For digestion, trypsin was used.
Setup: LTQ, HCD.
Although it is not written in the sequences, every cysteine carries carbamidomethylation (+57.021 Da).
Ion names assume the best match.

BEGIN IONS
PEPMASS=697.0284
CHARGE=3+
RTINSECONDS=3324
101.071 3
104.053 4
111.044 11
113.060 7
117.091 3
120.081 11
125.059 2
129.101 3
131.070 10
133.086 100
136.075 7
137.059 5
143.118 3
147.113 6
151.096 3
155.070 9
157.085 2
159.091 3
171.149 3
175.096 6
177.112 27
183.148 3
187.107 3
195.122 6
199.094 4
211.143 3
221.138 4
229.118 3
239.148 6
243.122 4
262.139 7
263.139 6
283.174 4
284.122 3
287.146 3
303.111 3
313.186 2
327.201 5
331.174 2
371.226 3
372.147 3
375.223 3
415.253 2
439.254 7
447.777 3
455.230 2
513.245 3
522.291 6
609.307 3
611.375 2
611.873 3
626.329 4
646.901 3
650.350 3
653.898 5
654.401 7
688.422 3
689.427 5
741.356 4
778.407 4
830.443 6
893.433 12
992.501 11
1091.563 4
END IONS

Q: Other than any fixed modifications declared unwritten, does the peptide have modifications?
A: No modification to report.

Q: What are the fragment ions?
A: 101.071 [imm(Q)] | 104.053 [imm(M)] | 120.081 [imm(F)] | 129.101 [y(1)-H2O] | 147.113 [y(1)] | 262.139 [y(2)] | 303.111 [b(3)] | 372.147 [internal DQQ] | 375.223 [y(3)] | 439.254 [internal PLLD] | 513.245 [b(5)] | 522.291 [y(4)] | 609.307 [b(6)-NH3] | 626.329 [b(6)] | 650.350 [y(5)] | 741.356 [b(7)] | 778.407 [y(6)] | 893.433 [y(7)] | 992.501 [y(8)] | 1091.563 [y(9)]

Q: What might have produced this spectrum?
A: MGNPLLDVSAVVDQQFLDK
P(correct): 0.99

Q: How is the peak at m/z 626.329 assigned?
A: m/z 626.329, ion b(6), the first 6 residues (MGNPLL), charge 1+.

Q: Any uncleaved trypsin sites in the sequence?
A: Count: 0.

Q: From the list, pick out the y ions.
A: y1, y2, y3, y4, y5, y6, y7, y8 and y9.

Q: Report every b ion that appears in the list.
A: b3, b5, b6 and b7.